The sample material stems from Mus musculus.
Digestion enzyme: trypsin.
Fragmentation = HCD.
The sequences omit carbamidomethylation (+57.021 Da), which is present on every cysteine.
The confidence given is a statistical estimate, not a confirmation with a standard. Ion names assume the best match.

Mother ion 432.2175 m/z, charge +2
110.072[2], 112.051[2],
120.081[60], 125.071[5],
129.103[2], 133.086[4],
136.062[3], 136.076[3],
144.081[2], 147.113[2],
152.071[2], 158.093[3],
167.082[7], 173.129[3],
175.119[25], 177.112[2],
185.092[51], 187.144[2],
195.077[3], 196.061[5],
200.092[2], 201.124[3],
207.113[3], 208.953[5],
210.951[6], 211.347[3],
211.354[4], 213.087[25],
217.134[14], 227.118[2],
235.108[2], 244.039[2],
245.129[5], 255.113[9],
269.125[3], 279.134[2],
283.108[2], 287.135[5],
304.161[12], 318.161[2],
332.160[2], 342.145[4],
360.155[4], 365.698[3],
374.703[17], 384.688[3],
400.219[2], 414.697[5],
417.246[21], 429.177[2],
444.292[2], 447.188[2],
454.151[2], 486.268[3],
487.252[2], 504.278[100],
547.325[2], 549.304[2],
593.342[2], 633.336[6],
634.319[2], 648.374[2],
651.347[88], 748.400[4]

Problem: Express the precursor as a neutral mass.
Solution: The m/z less the proton mass (1.00728), all multiplied by 2, is 862.420 Da.

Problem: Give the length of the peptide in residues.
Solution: Peptide length = 7 residues.

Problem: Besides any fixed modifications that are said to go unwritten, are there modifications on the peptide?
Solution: None.

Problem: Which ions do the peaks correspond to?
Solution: 175.119 [y1 +R], 304.161 [y2 +E], 417.246 [y3 +I], 504.278 [y4 +S], 651.347 [y5 +F], 748.400 [y6 +P], 374.703 [y6^2], 213.087 [b2 +DP], 360.155 [b3 +F], 447.188 [b4 +S], 158.093 [y1-NH3], 287.135 [y2-NH3], 400.219 [y3-NH3], 486.268 [y4-H2O], 487.252 [y4-NH3], 633.336 [y5-H2O], 634.319 [y5-NH3], 365.698 [y6-H2O^2], 195.077 [b2-H2O], 342.145 [b3-H2O], 429.177 [b4-H2O], 185.092 [a2], 332.160 [a3], 173.129 [internal SI-CO], 201.124 [internal SI], 207.113 [internal FS-CO], 217.134 [internal PF-CO], 235.108 [internal FS], 245.129 [internal PF], 120.081 [imm(F)]

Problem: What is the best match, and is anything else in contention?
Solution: DPFSIER, 0.99

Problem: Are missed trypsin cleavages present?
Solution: It has none.

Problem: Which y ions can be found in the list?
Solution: y1, y2, y3, y4, y5 and y6.